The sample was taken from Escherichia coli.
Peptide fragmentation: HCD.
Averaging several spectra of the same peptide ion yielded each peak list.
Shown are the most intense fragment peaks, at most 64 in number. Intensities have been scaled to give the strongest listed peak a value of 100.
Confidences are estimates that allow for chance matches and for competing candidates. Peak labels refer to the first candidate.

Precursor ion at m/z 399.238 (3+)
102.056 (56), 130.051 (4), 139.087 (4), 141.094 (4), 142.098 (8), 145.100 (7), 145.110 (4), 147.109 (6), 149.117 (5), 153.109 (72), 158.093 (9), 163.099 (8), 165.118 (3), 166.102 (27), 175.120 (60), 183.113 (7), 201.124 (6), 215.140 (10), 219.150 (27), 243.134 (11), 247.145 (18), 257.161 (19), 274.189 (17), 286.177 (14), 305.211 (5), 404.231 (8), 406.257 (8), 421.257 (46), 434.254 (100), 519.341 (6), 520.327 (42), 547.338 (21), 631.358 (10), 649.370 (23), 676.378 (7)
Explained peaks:
  102.056 immonium E
  158.093 y1-17
  175.120 y1
  215.140 internal-LE-28
  219.150 internal-VF-28
  243.134 internal-LE
  247.145 internal-VF
  257.161 y2-17
  274.189 y2
  305.211 whole tag
  404.231 y3-17
  406.257 a1
  421.257 y3
  434.254 b1
  519.341 a2
  520.327 y4
  547.338 b2
  631.358 y5-18
  649.370 y5
  676.378 b3
Potential peptides: {"[+304.2054]-ELEVFVR": 0.99}
Molecular formula: C48[13C]7H90N13[15N]O15; Share of listed intensity explained: 74%; Bonds covered: 6 of 6; Protein's organism: Escherichia coli; Residues the ladder does not order: none